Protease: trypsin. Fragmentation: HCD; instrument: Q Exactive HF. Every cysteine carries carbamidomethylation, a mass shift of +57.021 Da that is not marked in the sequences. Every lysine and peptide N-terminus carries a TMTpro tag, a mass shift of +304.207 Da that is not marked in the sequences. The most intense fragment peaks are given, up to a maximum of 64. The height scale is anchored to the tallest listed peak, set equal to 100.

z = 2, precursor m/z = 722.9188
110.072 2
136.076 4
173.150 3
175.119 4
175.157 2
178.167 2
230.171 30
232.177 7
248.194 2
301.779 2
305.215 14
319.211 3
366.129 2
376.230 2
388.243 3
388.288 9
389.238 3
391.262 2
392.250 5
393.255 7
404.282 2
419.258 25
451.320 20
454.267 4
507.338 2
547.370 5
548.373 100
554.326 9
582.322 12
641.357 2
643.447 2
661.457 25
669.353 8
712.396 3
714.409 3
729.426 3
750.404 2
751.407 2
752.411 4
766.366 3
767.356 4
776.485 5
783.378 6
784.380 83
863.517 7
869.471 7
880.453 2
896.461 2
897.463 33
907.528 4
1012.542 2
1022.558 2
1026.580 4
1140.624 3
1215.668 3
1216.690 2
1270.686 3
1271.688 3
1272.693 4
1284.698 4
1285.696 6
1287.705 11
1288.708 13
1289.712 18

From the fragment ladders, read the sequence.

The precursor ion (m/z 722.9188, charge 2+) has a neutral mass of 1443.823 Da.

y series from the C-terminal end, starting value H2O + H+ (19.018):
y1 451.320: +432.302 = K(+304.21)
y2 548.373: +97.053 = P
y3 661.457: +113.084 = L/I
y4 776.485: +115.028 = D
y5 863.517: +87.032 = S
y6 1026.580: +163.063 = Y
From the final y ion to the full peptide (MH+): 418.25 = N with the terminal +304.21

b ions: N-terminus first, starting mass one proton (1.007):
b1 419.258: +418.251 = N with the terminal +304.21
b2 582.322: +163.064 = Y
b3 669.353: +87.031 = S
b4 784.380: +115.027 = D
b5 897.463: +113.083 = L/I
From the last b ion to the whole peptide (MH+, less water): 529.36 = a gap (could be K(+304.21) + P, in either order)

The assignment is NYSDLPK, and calculation gives its mass as 1443.822 Da. Telling L from I takes more than these masses.

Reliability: almost certain
Labelled peaks: 451.320 is y1, 548.373 is y2, 661.457 is y3, 776.485 is y4, 863.517 is y5, 1026.580 is y6, 419.258 is b1, 582.322 is b2, 669.353 is b3, 784.380 is b4, 897.463 is b5, 643.447 is y3-H2O, 766.366 is b4-H2O, 767.356 is b4-NH3, 391.262 is a1, 554.326 is a2, 641.357 is a3, 869.471 is a5, 714.409 is prec-NH3^2+, 366.129 is int(YSD), 136.076 is immonium Y, 305.215 is tag ion